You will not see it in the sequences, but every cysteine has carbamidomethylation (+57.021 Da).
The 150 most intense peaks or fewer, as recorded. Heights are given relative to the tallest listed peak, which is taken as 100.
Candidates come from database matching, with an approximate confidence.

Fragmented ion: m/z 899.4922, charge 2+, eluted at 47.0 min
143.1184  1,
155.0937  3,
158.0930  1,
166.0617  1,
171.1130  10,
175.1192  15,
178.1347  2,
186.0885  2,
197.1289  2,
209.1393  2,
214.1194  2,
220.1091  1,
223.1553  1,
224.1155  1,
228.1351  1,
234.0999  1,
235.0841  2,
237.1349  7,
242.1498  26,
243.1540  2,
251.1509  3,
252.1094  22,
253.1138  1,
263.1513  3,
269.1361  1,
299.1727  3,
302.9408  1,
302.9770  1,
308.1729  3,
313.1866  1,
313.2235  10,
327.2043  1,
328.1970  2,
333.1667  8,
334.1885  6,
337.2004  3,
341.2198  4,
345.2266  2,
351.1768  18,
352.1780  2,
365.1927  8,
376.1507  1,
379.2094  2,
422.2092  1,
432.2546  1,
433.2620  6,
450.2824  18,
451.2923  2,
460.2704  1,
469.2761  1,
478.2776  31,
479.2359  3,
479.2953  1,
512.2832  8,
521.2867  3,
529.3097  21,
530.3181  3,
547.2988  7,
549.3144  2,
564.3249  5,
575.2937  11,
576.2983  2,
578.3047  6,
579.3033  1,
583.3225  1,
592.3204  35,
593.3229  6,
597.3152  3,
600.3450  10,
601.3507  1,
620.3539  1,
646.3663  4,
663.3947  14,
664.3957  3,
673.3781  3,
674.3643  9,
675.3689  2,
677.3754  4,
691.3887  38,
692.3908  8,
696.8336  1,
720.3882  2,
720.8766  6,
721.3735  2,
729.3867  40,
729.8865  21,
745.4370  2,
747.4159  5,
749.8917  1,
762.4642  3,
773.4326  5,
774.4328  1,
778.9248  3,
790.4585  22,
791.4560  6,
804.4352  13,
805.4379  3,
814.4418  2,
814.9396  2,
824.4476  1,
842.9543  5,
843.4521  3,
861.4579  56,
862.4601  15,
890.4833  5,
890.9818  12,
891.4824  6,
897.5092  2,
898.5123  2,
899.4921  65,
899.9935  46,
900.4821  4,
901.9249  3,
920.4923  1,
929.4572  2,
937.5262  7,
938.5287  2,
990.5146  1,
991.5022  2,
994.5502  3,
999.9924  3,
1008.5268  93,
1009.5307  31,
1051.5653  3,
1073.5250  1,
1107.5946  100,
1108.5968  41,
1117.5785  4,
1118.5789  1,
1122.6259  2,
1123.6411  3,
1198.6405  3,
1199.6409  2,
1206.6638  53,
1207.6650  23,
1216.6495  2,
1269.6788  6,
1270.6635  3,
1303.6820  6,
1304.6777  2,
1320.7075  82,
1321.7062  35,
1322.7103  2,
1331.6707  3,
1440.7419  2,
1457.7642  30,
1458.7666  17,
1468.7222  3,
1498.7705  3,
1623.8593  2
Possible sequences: {"IGAVHNVVFGGFAPSAVR": "99%"}
Modifications: none
Molecular formula: C83H128N24O21
Theoretical neutral mass: 1796.9686 Da
Backbone bonds with an ion: 16 of 17
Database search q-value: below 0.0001
Identified fragments: a2 = 143.1184 | y1-NH3 = 158.0930 | b2 = 171.1130 | y1 = 175.1192 | internal VH-CO = 209.1393 | internal NV = 214.1194 | internal HN-CO = 224.1155 | internal GAV = 228.1351 | internal VH = 237.1349 | b3 = 242.1498 | b3 13C = 243.1540 | internal HN = 252.1094 | internal HN 13C = 253.1138 | internal AVH = 308.1729 | internal NVV = 313.1866 | a4 = 313.2235 | y3-NH3 = 328.1970 | b4 = 341.2198 | y3 = 345.2266 | internal VHN = 351.1768 | internal VHN 13C = 352.1780 | internal GAVH = 365.1927 | y4 = 432.2546 | a5 = 450.2824 | b5-H2O = 460.2704 | b5 = 478.2776 | y5-NH3 = 512.2832 | y5 = 529.3097 | y5 13C = 530.3181 | a6 = 564.3249 | b6-NH3 = 575.2937 | b6-NH3 13C = 576.2983 | y6-NH3 = 583.3225 | b6 = 592.3204 | b6 13C = 593.3229 | y6 = 600.3450 | y6 13C = 601.3507 | a7 = 663.3947 | a7 13C = 664.3957 | b7-H2O = 673.3781 | b7-NH3 = 674.3643 | b7-NH3 13C = 675.3689 | b7 = 691.3887 | b7 13C = 692.3908 | y14-H2O^2 = 720.3882 | y14-NH3^2 = 720.8766 | y14-NH3^2 13C = 721.3735 | y14^2 = 729.3867 | y14^2 13C = 729.8865 | y7 = 747.4159 | a8 = 762.4642 | b8-NH3 = 773.4326 | b8-NH3 13C = 774.4328 | y15^2 = 778.9248 | b8 = 790.4585 | b8 13C = 791.4560 | y8 = 804.4352 | y8 13C = 805.4379 | y16^2 = 814.4418 | y16^2 13C = 814.9396 | y17^2 = 842.9543 | y17^2 13C = 843.4521 | y9 = 861.4579 | y9 13C = 862.4601 | precursor-H2O^2 = 890.4833 | precursor-NH3^2 = 890.9818 | precursor-NH3^2 13C = 891.4824 | precursor^2 = 899.4921 | precursor^2 13C = 899.9935 | b9-NH3 = 920.4923 | b9 = 937.5262 | b9 13C = 938.5287 | y10-H2O = 990.5146 | y10-NH3 = 991.5022 | b10 = 994.5502 | y10 = 1008.5268 | y10 13C = 1009.5307 | b11 = 1051.5653 | y11 = 1107.5946 | y11 13C = 1108.5968 | b12 = 1198.6405 | b12 13C = 1199.6409 | y12 = 1206.6638 | y12 13C = 1207.6650 | b13 = 1269.6788 | y13-NH3 = 1303.6820 | y13-NH3 13C = 1304.6777 | y13 = 1320.7075 | y13 13C = 1321.7062 | y13 13C2 = 1322.7103 | y14-NH3 = 1440.7419 | y14 = 1457.7642 | y14 13C = 1458.7666 | b17 = 1623.8593

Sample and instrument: Species sampled: Frankia alni ACN14a. Proteins were proteolysed with trypsin. Instrument of acquisition: Q Exactive.